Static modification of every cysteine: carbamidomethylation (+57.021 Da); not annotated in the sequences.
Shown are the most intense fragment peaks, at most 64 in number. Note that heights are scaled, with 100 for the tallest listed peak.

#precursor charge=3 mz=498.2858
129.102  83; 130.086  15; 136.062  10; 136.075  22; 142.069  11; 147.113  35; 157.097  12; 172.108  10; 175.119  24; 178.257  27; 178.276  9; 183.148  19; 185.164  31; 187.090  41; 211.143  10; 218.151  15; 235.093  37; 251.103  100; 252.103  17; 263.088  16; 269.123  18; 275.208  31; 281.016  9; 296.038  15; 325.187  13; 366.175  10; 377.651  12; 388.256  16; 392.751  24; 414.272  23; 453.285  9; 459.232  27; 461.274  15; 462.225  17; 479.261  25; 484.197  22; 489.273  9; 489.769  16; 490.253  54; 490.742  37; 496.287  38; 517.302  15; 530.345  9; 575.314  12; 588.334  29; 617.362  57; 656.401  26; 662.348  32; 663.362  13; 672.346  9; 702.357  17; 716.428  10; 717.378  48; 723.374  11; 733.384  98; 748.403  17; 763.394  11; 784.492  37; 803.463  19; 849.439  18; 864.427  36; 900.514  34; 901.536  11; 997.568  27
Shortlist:
1) (+43.01)-KNPLPPSVGVADKK, leaning
2) K(+43.01)NPLPPSVGVADKK, doubtful
Source protein: SERPINE1 mRNA-binding protein 1 (Serbp1, Q9CY58)
Taxon: Mus musculus
Observed mass: 1491.836 Da
Labelled peaks under the best match:
129.102  83 "y_1-18"; 130.086  15 "y_1-17"; 136.062  10 "?"; 136.075  22 "?"; 142.069  11 "?"; 147.113  35 "y_1"; 157.097  12 "?"; 172.108  10 "b_1"; 175.119  24 "?"; 178.257  27 "?"; 178.276  9 "?"; 183.148  19 "?"; 185.164  31 "?"; 187.090  41 "?"; 211.143  10 "?"; 218.151  15 "?"; 235.093  37 "?"; 251.103  100 "?"; 252.103  17 "?"; 263.088  16 "?"; 269.123  18 "b_2-17"; 275.208  31 "y_2"; 281.016  9 "?"; 296.038  15 "?"; 325.187  13 "NPL internal"; 366.175  10 "b_3-17"; 377.651  12 "?"; 388.256  16 "?"; 392.751  24 "?"; 414.272  23 "?"; 453.285  9 "?"; 459.232  27 "?"; 461.274  15 "y_4"; 462.225  17 "?"; 479.261  25 "b_4-17"; 484.197  22 "?"; 489.273  9 "?"; 489.769  16 "?"; 490.253  54 "?"; 490.742  37 "?"; 496.287  38 "b_4"; 517.302  15 "?"; 530.345  9 "?"; 575.314  12 "?"; 588.334  29 "?"; 617.362  57 "y_6"; 656.401  26 "?"; 662.348  32 "?"; 663.362  13 "?"; 672.346  9 "?"; 702.357  17 "?"; 716.428  10 "y_7"; 717.378  48 "?"; 723.374  11 "?"; 733.384  98 "?"; 748.403  17 "?"; 763.394  11 "?"; 784.492  37 "?"; 803.463  19 "y_8"; 849.439  18 "?"; 864.427  36 "?"; 900.514  34 "y_9"; 901.536  11 "?"; 997.568  27 "y_10"

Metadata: The sample originates from Mus musculus. The study profiles the protein composition of 80S monosomes purified from nine adult mouse tissues to look for tissue-specific ribosome heterogeneity. It also profiles testes at 1, 2, 3 and 4 weeks after birth to follow ribosome composition during testis development. Sample details: material: liver; time: adult; extract: 80S ribosome (monosome) proteins. The peptides result from digestion with trypsin. Mass spectrometer Orbitrap Fusion Lumos, fragmentation HCD.